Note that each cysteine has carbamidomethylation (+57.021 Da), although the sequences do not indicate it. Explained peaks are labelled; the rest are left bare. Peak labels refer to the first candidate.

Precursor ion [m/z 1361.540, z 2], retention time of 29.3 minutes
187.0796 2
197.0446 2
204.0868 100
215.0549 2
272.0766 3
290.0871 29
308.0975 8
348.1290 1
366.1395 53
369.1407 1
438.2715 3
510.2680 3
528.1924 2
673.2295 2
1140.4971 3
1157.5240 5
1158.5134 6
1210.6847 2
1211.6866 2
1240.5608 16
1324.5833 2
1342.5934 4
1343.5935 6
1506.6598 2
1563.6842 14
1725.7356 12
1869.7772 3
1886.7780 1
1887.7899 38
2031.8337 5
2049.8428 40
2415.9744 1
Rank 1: unknown

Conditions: Taxon: Homo sapiens. The study examines how two DNA damaging agents, etoposide and hydroxyurea, change the phosphorylation of the NF-kB subunit RelA and its binding partners over time in U2OS cells. HA-tagged RelA was immunoprecipitated from cells treated for 30, 60 or 120 min or from DMSO controls, in three biological replicates, and phosphopeptides were quantified label-free. Anti-HA immunoprecipitation of HA-RelA from U2OS lysates, trypsin digestion, TiO2 phosphopeptide enrichment; nanoLC C18 80 min gradient on Q Exactive HF, DDA top 10; Progenesis QI label-free, MASCOT/Proteome Discoverer search. The sample: strain: U2OS expressing HA-RelA; material: HA-RelA immunoprecipitate from cell lysate; genotype: stable HA-RelA expression; extract: TiO2 phosphopeptide enrichment; medium: DMEM with 10% fetal bovine serum. Protein digestion was performed with trypsin. Measured on Q Exactive HF (CID).